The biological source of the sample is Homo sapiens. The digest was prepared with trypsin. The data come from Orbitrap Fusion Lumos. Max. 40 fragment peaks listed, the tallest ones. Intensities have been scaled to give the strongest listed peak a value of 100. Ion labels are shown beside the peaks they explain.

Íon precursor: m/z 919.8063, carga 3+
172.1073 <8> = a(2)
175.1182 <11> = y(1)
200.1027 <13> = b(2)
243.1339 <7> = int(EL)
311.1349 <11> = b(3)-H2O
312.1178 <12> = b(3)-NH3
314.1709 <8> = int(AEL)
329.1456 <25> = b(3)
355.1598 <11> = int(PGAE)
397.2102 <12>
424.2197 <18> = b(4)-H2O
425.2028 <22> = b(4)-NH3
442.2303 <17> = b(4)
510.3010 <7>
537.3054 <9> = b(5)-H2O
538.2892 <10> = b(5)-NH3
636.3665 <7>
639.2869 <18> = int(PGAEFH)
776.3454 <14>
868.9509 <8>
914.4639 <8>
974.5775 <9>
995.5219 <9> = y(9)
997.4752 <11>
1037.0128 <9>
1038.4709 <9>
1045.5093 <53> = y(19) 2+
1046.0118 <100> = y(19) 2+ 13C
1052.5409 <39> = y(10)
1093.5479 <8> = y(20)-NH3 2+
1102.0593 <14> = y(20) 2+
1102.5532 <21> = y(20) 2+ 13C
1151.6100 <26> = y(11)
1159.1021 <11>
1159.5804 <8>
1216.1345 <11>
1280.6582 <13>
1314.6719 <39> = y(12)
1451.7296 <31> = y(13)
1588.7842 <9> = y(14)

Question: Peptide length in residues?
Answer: A total of 25 residues.

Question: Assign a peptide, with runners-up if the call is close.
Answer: QAELLLPGAEFHHYVGGPTETHVVR
Reliability: 0.99

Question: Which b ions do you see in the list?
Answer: b2, b3 and b4.

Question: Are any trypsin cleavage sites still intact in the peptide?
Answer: None.

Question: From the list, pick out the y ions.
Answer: y1, y9, y10, y11, y12, y13, y14, y19 and y20.